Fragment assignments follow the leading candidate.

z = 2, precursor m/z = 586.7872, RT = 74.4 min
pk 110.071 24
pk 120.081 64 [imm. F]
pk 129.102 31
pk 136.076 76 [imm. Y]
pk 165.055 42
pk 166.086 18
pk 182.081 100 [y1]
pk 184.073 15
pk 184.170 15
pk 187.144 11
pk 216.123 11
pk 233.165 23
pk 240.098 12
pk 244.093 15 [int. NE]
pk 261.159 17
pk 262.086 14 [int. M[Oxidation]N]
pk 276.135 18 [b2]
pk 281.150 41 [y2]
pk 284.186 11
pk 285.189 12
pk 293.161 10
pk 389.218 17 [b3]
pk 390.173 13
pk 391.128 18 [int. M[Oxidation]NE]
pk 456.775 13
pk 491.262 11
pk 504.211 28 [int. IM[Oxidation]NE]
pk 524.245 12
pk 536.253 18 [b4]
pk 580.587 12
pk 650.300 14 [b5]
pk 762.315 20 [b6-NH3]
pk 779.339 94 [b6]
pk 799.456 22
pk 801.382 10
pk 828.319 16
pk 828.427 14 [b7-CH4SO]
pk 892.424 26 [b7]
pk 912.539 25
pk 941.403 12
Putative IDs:
  FQIM[Oxidation]NEIVY	99%
Modifications: oxidation on M4; Cleavages seen: 7 of 8; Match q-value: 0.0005; Protein match: U5 small nuclear ribonucleoprotein 200 kDa helicase (SNRNP200, O75643); Protein's organism: Homo sapiens; Precursor neutral mass: 1171.560 Da

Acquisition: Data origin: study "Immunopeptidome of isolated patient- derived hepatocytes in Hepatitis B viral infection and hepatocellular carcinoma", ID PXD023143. This one is from Homo sapiens. Experimental condition: extract: HLA-I bound peptides (immunoprecipitation). No protease was used to prepare these peptides. Note that the data were acquired on Orbitrap Fusion Lumos with HCD fragmentation.